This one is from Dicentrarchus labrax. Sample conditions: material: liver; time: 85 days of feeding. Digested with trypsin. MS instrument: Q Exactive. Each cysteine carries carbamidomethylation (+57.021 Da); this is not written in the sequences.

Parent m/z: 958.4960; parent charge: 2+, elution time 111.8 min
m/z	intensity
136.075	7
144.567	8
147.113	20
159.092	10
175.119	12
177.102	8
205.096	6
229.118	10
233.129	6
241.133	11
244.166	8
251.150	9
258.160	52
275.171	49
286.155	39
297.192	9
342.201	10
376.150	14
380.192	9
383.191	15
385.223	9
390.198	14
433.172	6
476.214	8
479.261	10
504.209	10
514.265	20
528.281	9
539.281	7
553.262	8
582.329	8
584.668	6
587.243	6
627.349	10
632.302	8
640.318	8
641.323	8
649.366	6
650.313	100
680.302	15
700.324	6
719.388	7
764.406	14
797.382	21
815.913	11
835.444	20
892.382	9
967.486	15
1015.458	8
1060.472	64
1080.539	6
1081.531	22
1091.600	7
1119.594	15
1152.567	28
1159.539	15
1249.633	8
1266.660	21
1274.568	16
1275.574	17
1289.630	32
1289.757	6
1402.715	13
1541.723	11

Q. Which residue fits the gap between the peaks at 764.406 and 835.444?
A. That is a gap of 71.038, so it matches alanine (A) (residue mass 71.037).

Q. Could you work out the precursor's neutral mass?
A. The value is 1914.977 Da, the product of (m/z − 1.00728) and 2.

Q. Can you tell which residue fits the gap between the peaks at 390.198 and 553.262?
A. The residue mass of tyrosine (Y) is 163.063, which matches the gap of 163.064.

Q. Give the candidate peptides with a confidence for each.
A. WVVELHANGLFPYDGAK (prob. 0.90)

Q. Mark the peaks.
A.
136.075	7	Imm-Y
144.567	8	?
147.113	20	y1
159.092	10	Imm-W
175.119	12	?
177.102	8	?
205.096	6	?
229.118	10	int. VE
233.129	6	?
241.133	11	?
244.166	8	?
251.150	9	int. LH
258.160	52	a2
275.171	49	y3
286.155	39	b2
297.192	9	?
342.201	10	int. VEL
376.150	14	int. PYD
380.192	9	int. ELH
383.191	15	?
385.223	9	b3
390.198	14	y4
433.172	6	int. PYDG
476.214	8	?
479.261	10	int. VELH
504.209	10	int. PYDGA
514.265	20	b4
528.281	9	?
539.281	7	?
553.262	8	y5
582.329	8	?
584.668	6	?
587.243	6	?
627.349	10	b5
632.302	8	y6-18
640.318	8	?
641.323	8	?
649.366	6	?
650.313	100	y6
680.302	15	?
700.324	6	?
719.388	7	?
764.406	14	b6
797.382	21	y7
815.913	11	y15^2
835.444	20	b7
892.382	9	?
967.486	15	y9
1015.458	8	?
1060.472	64	?
1080.539	6	?
1081.531	22	y10
1091.600	7	a10
1119.594	15	b10
1152.567	28	y11
1159.539	15	?
1249.633	8	b11-17
1266.660	21	b11
1274.568	16	?
1275.574	17	?
1289.630	32	y12
1289.757	6	?
1402.715	13	y13
1541.723	11	?

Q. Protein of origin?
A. Glycogen debranching enzyme (agla, A0A8C4DB78), residues 1302 to 1318.

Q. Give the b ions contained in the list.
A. b2, b3, b4, b5, b6, b7, b10 and b11.